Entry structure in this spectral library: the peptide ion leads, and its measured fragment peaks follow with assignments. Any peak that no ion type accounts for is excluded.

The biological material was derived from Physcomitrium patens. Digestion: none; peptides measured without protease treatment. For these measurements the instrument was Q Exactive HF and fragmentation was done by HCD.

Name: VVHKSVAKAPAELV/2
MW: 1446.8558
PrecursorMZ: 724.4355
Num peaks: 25
169.097 107 int AP
266.161 338 int HK
298.140 205 int PAE
336.203 723 b3
411.224 173 int PAEL
464.298 287 b4
528.303 413 y5
551.331 150 b5
599.341 180 y6
609.355 484 b12++
625.368 900 y12++
632.390 136 b6-H2O
665.897 999 b13++
674.902 162 y13++
715.432 188 prec-H2O++
721.437 187 b7
727.436 117 y7
798.473 235 y8
849.531 119 b8
897.542 122 y9
902.561 175 b9-H2O
920.569 434 b9
984.575 625 y10
1112.670 410 y11
1217.707 129 b12
Est. probability: 0.99

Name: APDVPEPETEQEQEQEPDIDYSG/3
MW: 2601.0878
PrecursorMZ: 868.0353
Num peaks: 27
163.071 423 y2
203.102 178 int ET-CO
213.087 297 int PD
227.102 107 int PE
231.098 161 int ET
240.098 130 int EQ-H2O
251.102 294 int YS
258.108 245 int EQ
279.097 115 int DY
284.124 172 b3
326.135 105 y3
326.171 206 int VPE
355.198 250 a4
383.193 585 b4
441.198 999 int DVPE
604.261 126 int PDIDY
609.288 574 b6
766.326 261 y7
835.385 222 b8
936.431 120 b9
1065.473 168 b10
1193.529 177 b11
1322.574 223 b12
1450.633 117 b13
1579.673 160 b14
1819.765 99 b16-NH3
1836.773 311 b16
Est. probability: 0.99